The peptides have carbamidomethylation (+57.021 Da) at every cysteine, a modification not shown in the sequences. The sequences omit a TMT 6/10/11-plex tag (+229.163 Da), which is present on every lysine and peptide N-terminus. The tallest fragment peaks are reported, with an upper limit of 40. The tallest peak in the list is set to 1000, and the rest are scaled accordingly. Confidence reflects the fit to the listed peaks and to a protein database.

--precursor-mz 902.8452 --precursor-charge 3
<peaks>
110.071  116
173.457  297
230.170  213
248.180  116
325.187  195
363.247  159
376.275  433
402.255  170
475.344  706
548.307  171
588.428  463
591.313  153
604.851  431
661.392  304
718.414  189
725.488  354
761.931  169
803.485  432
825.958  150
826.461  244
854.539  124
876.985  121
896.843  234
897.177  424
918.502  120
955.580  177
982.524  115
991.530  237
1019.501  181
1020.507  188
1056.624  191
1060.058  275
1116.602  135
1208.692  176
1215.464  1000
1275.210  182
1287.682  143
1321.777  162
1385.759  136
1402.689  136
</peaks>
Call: TKDEYLINSQTTEHIVK
How sure: 99%
PTMs: only the fixed ones | Formula: C112[13C]12H203N26[15N]3O37 | Theoretical neutral mass: 2705.5208 Da | Mass error: -2.6 ppm | Cleavages seen: 12 of 16 | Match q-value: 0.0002 | Protein's organism: Homo sapiens | Stretches of unproven order: T1-D3, E4-Y5, T12-E13
Marked peaks: 475.34 [y2] | 588.43 [y3] | 376.28 [y1] | 604.85 [b6(2+)] | 897.18 [parent-17(3+)] | 725.49 [y4] | 661.39 [b7(2+)] | 1060.06 [b14(2+)] | 826.46 [b10(2+)+i] | 991.53 [b13(2+)] | 896.84 [parent-18(3+)] | 230.17 [tag ion] | 1056.62 [y7] | 718.41 [b8(2+)] | 955.58 [y6] | 1208.69 [b6] | 548.31 [b5(2+)] | 402.26 [b3(2+)] | 761.93 [b9(2+)] | 1321.78 [b7] | 363.25 [y4(2+)] | 825.96 [b10(2+)] | 1385.76 [y10] | 1116.60 [b15(2+)] | 918.50 [b12-17(2+)] | 110.07 [immonium H] | 982.52 [b13-18(2+)]

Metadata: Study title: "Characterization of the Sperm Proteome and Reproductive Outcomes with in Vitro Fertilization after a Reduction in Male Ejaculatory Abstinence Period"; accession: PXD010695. Sample organism: Homo sapiens. Sample conditions: material: sperm from semen; clinical group: normal. For digestion, trypsin was used. Acquisition: HCD on Orbitrap Fusion.